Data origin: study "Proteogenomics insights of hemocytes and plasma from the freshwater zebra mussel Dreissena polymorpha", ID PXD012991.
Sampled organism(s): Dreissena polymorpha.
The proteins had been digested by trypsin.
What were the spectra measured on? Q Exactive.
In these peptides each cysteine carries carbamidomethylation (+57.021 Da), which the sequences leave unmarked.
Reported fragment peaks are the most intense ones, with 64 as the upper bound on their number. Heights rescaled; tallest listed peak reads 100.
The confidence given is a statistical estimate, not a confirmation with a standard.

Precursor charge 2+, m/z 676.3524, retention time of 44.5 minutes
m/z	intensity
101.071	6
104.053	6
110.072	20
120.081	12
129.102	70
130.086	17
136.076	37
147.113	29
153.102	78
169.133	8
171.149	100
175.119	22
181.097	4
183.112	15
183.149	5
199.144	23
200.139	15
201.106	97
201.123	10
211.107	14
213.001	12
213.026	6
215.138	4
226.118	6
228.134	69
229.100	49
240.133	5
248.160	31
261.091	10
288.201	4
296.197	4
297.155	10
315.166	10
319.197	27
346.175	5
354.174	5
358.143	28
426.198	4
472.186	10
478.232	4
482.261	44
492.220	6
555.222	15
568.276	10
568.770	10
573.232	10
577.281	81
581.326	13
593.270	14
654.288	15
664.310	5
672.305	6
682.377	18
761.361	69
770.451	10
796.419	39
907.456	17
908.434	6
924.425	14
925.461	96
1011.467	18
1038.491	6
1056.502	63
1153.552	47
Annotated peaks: 171.149 -> a2; 201.106 -> int PM-CO; 925.461 -> y8; 577.281 -> y10(2+); 129.102 -> y1-H2O; 1056.502 -> y9; 229.100 -> int PM; 1153.552 -> y10; 482.261 -> y4; 796.419 -> y7; 136.076 -> imm Y; 248.160 -> y2; 147.113 -> y1; 358.143 -> int PME; 319.197 -> y3; 199.144 -> b2; 682.377 -> y6; 130.086 -> y1-NH3; 907.456 -> y8-H2O; 183.112 -> int TV-H2O; 581.326 -> y5; 568.276 -> y10-H2O(2+); 297.155 -> int NTV-H2O; 315.166 -> int NTV; 472.186 -> int PMEN; 568.770 -> y10-NH3(2+); 573.232 -> int PMENT; 201.123 -> int TV; 261.091 -> int ME; 672.305 -> int PMENTV; 908.434 -> y8-NH3; 1038.491 -> y9-H2O; 104.053 -> imm M; 296.197 -> b3; 478.232 -> int NTVY
ID: VVPMENTVYATK - firm, 99%
Chemical formula: C60H98N14O19S
Calculated mass: 1350.6853 Da
Precursor error: +3.6 ppm
Matched intensity: 69%
Cleavages seen: 10 of 11
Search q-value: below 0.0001
Source protein: Integrin alpha third immunoglobulin-like domain-containing protein (DPMN_191444, A0A9D3Y2B4)
Location: 340-351
Neutral mass: 1350.690 Da
Likely co-fragmented peptide: LNISYPATGCQK, 2+, precursor 676.34. Ions: 228.134 -> b2; 492.220 -> y4; 593.270 -> y5; 664.310 -> y6; 761.361 -> y7; 924.425 -> y8